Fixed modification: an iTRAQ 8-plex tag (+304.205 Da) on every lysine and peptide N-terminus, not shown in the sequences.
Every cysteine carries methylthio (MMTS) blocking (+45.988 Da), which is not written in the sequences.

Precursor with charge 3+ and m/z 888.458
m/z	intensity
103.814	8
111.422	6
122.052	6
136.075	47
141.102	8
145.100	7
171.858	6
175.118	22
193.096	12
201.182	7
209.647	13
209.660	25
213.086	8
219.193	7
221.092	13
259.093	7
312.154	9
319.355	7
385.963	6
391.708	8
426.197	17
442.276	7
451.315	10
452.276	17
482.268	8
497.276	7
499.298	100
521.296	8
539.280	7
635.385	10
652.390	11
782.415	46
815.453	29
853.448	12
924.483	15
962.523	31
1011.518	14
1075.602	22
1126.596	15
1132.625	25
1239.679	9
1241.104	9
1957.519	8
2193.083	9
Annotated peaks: 175.118 is y1+ +R, 499.298 is y4+ +PVQ, 782.415 is y7+ +PAD, 391.708 is y7++, 853.448 is y8+ +A, 924.483 is y9+ +A, 1011.518 is y10+ +S, 452.276 is b1+ +F, 652.390 is b3+ +SL, 815.453 is b4+ +Y, 962.523 is b5+ +F, 1075.602 is b6+ +L, 1132.625 is b7+ +G, 482.268 is y4-NH3+, 521.296 is b2-H2O+, 193.096 is internal-GY-CO, 213.086 is internal-DP, 221.092 is internal-GY, 312.154 is internal-DPV, 136.075 is Y immonium
Candidate: FSLYFLGYEDLSAAPADPVQR
Estimated probability: 99%
Modifications: only the fixed ones
Theoretical neutral mass: 2662.3586 Da
Bonds covered: 12 of 20

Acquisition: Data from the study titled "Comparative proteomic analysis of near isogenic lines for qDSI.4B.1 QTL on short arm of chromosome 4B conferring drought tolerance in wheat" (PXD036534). The material is from Triticum aestivum. Sample details: strain: near-isogenic line pair qDSI.4B.1-8; material: flag leaf; time: 7 days after anthesis; fraction: 8. Digestion enzyme: trypsin. Mass spectrometer: Q Exactive HF.